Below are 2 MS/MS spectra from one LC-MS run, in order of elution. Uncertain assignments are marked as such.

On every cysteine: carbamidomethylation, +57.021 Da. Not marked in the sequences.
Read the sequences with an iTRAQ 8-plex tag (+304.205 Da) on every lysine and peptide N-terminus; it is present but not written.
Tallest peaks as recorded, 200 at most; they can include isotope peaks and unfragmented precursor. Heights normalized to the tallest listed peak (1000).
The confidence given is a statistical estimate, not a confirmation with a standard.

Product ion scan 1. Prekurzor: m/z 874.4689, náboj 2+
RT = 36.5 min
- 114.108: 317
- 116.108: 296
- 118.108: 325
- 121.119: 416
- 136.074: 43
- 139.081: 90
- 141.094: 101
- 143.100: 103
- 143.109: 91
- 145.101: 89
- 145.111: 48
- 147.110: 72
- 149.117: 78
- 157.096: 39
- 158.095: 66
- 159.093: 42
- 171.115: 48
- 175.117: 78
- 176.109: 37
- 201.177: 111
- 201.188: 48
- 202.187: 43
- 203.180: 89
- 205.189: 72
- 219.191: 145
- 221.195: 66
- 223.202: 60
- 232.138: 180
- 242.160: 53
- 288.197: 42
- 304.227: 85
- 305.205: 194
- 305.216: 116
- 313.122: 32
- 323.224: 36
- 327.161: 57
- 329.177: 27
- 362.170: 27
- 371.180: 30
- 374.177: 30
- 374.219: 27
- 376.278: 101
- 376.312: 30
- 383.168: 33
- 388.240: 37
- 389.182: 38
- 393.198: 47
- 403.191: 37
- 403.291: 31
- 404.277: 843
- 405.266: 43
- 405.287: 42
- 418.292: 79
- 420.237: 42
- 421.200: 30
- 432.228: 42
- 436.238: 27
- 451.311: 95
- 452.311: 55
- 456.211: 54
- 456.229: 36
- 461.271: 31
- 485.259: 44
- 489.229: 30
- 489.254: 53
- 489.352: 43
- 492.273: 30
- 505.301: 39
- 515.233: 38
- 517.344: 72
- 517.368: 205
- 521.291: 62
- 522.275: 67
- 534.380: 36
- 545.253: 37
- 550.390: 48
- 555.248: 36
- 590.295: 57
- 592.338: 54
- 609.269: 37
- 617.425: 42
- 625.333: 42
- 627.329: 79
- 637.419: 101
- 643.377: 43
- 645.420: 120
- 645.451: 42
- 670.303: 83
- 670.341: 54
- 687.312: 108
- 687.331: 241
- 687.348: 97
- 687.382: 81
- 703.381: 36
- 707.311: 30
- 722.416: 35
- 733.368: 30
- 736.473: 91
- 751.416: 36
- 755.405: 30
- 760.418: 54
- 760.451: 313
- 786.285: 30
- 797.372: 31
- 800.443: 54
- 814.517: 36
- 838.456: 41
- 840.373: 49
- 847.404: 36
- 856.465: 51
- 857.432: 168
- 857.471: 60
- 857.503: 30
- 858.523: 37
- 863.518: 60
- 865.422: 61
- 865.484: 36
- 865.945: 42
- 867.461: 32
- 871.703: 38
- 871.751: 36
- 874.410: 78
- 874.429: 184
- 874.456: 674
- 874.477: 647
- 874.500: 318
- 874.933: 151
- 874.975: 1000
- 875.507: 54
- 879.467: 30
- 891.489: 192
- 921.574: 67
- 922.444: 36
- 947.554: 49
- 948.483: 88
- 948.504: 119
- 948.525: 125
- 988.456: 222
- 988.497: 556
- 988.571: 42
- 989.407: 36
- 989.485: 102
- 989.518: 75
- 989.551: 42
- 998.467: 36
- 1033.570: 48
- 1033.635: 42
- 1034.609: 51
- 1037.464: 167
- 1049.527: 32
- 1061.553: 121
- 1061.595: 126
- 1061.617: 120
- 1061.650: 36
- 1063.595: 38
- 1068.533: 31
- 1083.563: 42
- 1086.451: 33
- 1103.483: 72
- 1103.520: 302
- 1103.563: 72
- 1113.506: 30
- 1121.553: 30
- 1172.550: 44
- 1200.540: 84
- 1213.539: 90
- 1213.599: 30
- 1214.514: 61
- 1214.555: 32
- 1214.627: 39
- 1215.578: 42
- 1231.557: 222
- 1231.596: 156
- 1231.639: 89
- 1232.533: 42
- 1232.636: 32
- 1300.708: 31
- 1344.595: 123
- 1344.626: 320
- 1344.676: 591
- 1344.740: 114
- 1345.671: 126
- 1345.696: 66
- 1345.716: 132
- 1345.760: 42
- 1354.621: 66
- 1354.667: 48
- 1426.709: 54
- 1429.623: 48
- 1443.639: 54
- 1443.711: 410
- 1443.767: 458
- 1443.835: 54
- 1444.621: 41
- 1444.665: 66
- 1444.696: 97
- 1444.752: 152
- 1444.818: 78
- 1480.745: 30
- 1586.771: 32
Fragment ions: y1 at 175.117, y2 at 232.138, y4 at 432.228, y6 at 590.295, y7 at 687.348, y9 at 857.432, y10 at 988.497, y11 at 1103.520, y12 at 1231.557, y13 at 1344.676, b1 at 404.277, b2 at 517.368, b3 at 645.420, b4 at 760.451, b5 at 891.489, b6 at 948.504, b7 at 1061.595, y1-NH3 at 158.095, y7-NH3 at 670.303, y12-H2O at 1213.539, a1 at 376.278, a3 at 617.425, p-NH3^2 at 865.945, int(PTGAE) at 456.211, tag reporter at 114.108, tag reporter at 116.108, tag reporter at 118.108, tag reporter at 121.119, y13 iso1 at 1345.671
Sequences that fit:
- VLQDMGLPTGAEGR (0.99)
PTMs: only the fixed ones | Neutral mass: 1746.923 Da | Order not fixed by the main ion series: T9-G10, A11-E12

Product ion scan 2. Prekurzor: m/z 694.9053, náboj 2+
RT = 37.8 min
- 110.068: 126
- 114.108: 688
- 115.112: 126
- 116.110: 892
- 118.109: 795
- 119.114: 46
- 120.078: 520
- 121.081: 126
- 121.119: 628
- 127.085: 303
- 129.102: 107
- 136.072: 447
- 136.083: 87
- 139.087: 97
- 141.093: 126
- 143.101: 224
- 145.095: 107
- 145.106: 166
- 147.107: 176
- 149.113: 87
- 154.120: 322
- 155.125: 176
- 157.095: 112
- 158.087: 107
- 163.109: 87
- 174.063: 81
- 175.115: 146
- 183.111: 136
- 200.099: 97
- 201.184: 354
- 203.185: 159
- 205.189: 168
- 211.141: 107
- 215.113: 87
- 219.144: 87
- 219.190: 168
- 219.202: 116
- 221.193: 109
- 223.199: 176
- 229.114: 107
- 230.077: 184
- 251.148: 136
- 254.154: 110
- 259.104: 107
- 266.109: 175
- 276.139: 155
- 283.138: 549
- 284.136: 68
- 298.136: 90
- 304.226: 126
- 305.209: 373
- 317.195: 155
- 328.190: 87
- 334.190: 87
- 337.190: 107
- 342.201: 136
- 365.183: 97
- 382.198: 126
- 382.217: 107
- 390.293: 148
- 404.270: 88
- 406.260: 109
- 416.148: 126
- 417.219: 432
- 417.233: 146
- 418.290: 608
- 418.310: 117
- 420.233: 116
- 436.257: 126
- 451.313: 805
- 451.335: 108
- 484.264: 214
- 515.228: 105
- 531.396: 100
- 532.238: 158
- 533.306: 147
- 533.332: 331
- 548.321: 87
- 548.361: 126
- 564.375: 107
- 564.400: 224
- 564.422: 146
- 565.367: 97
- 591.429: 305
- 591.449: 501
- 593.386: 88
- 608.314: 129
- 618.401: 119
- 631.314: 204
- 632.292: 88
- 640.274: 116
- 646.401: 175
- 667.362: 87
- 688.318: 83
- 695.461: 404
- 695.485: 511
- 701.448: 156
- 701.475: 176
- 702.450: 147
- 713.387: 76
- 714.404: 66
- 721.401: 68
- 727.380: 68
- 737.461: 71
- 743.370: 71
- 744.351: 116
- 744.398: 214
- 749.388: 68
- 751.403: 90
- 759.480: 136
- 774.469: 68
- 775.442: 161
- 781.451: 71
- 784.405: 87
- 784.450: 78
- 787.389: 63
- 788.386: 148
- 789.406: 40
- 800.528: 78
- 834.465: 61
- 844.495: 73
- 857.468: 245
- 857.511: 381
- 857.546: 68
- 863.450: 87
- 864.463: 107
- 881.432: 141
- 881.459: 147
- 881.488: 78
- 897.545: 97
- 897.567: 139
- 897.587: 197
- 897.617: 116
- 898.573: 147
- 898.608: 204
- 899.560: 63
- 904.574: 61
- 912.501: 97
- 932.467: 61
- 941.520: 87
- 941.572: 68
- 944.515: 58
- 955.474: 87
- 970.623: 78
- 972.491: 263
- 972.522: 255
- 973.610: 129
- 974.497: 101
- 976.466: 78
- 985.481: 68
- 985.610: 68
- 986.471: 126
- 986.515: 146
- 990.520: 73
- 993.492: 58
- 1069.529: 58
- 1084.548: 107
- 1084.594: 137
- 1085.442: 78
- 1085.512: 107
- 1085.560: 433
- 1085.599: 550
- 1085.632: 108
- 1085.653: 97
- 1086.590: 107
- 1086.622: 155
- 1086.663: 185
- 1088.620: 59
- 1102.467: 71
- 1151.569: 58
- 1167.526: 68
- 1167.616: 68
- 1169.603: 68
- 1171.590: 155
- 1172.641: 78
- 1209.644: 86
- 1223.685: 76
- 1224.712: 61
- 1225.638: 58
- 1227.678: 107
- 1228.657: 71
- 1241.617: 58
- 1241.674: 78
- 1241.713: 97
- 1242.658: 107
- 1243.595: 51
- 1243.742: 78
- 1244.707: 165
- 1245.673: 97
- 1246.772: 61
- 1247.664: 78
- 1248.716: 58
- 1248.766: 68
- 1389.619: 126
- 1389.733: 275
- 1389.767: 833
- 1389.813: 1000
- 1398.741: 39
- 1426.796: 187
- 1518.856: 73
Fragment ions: y1 at 175.115, y4 at 417.219, b1 at 418.290, b2 at 533.332, b3 at 646.401, b4 at 759.480, b7 at 1086.663, y2-NH3 at 215.113, y8-NH3^2 at 420.233, a1 at 390.293, a3 at 618.401, tag ion at 305.209, tag reporter at 114.108, tag reporter at 115.112, tag reporter at 116.110, tag reporter at 118.109, tag reporter at 119.114, tag reporter at 121.119
Sequences that fit:
- IDILVNNAGR (0.40)
Neutral mass: 1387.796 Da

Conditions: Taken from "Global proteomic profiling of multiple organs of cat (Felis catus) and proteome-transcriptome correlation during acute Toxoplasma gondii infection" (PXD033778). Source species: Felis catus. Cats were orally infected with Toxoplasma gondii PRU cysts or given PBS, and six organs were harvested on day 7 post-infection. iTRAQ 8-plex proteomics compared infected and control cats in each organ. Sample conditions: time: 7 days post-infection. Digestion was done with trypsin. Acquisition was done on TripleTOF 5600.